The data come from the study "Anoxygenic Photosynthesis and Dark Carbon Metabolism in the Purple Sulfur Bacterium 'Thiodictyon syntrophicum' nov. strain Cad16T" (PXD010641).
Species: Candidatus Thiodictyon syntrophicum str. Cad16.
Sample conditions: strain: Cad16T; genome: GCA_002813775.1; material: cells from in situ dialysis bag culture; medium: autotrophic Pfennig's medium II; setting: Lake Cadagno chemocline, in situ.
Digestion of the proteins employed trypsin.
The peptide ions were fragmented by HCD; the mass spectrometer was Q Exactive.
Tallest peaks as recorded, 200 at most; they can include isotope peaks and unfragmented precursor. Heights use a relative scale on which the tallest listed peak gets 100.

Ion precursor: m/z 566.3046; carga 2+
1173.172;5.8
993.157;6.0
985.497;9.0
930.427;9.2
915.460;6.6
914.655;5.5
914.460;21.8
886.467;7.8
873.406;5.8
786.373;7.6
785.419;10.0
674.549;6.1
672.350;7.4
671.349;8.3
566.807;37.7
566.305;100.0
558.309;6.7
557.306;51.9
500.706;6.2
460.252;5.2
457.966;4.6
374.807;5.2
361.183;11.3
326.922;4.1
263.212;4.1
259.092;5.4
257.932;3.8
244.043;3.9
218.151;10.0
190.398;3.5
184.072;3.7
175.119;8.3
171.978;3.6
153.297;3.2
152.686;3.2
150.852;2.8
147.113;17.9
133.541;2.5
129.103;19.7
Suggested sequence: RASEIVEEAK - probable, 90%
Mods: none; Matched intensity: 68%; Species: Candidatus Thiodictyon; Order taken from the database: R1-I5, V6-E7
Marked peaks: 147.11 [y1], 218.15 [y2], 557.31 [b5], 785.42 [b7], 914.46 [b8], 985.50 [b9], 129.10 [y1-H2O], 886.47 [a8], 566.31 [precursor++], 259.09 [internal EE], 558.31 [b5 M+1], 566.81 [precursor++ M+1], 915.46 [b8 M+1]
Apparently also in the isolation window: GGSGSDNPVGER, charge 2, m/z 566.26; its peaks: 175.12 [y1], 361.18 [y3], 460.25 [y4], 671.35 [y6], 786.37 [y7], 873.41 [y8], 930.43 [y9]